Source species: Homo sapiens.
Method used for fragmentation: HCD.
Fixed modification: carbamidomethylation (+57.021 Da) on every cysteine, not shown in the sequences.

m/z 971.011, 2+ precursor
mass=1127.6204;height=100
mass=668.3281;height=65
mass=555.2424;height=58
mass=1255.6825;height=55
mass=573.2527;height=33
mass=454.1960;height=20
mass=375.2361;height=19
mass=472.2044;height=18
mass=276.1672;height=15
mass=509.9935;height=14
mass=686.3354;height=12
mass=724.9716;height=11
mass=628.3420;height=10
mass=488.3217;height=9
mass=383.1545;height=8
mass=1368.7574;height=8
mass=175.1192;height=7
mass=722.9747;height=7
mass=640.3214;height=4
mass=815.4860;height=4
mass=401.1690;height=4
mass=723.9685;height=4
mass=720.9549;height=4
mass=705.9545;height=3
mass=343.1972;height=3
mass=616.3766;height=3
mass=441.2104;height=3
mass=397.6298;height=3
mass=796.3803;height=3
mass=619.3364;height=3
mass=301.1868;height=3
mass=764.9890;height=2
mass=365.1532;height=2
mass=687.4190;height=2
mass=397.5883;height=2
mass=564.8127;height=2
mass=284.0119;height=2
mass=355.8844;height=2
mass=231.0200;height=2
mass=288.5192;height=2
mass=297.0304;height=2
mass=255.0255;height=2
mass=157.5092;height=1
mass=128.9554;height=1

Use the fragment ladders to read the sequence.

The neutral mass is 1940.007 Da for the 2+ precursor at m/z 971.011.

The y series is read from the C-terminus and starts from water plus a proton (19.018):
y1 175.1192: +156.1014 = R
y2 276.1672: +101.0480 = T
y3 375.2361: +99.0689 = V
y4 488.3217: +113.0856 = L/I
y5 616.3766: +128.0549 = Q
y6 687.4190: +71.0424 = A
y7 815.4860: +128.0670 = Q
y(n) 1127.6204: +312.1344 = unidentified residues
y(n) 1255.6825: +128.0621 = Q
y(n) 1368.7574: +113.0749 = L/I
MH+ - last y ion: 572.26 = unidentified residues

From a start of one proton (1.007), the b ions read from the N-terminal end:
b(n) 401.1690: +400.1617 = unidentified residues
b(n) 472.2044: +71.0354 = A
b(n) 573.2527: +101.0483 = T
b(n) 686.3354: +113.0827 = L/I

What the steps support is {400.1617}ATLQ{312.1344}QAQLVTR; they leave the rest open. Mass does not tell L from I, so L stands for either.

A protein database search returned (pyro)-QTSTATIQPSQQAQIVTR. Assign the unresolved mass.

400.1617 = (pyro)-QTST (calculated 400.159)
312.1344 = PSQ (calculated 312.143)
The peptide's calculated mass is 1939.996 Da.

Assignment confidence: secure, 99%
Fragment assignments:
175.1192  y1
276.1672  y2
343.1972  TIQ internal
375.2361  y3
383.1545  b4-18
401.1690  b4
441.2104  QPSQ internal
454.1960  b5-18
472.2044  b5
488.3217  y4
555.2424  b6-18
573.2527  b6
616.3766  y5
619.3364  y11-18^2
628.3420  y11^2
668.3281  b7-18
686.3354  b7
687.4190  y6
796.3803  b8-18
815.4860  y7
1127.6204  y10
1255.6825  y11
1368.7574  y12